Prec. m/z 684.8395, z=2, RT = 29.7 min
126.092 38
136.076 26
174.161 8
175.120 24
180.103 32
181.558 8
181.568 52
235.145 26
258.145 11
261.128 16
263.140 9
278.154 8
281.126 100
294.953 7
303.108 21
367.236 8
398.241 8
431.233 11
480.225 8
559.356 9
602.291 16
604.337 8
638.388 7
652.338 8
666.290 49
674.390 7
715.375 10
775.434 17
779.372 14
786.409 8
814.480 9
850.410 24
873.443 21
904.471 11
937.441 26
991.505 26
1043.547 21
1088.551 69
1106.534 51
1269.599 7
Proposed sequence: VYDSETDK[Acetyl]ITR 99%
Formula: C58H93N15O23
Mass error: +5.5 ppm
Bond coverage: 8 of 10
Protein match: Asparagine synthetase [glutamine-hydrolyzing] 2 (ASN2, P49090)
Residues: 180-190
Precursor neutral mass: 1367.664 Da
Residues the ladder does not order: K8-T10
Peak identities: imm. K(ac)-NH3 126.092, imm. Y 136.076, y1 175.120, a2 235.145, b2 263.140, y4 559.356, y5 674.390, y6 775.434, y7 904.471, y8 991.505, y9 1106.534, y10 1269.599

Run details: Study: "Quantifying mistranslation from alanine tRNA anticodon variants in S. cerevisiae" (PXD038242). The analysed material came from Saccharomyces cerevisiae. The sample: material: cells; medium: medium lacking leucine and uracil. Enzyme: trypsin. Instrument and fragmentation method: Orbitrap Eclipse, HCD.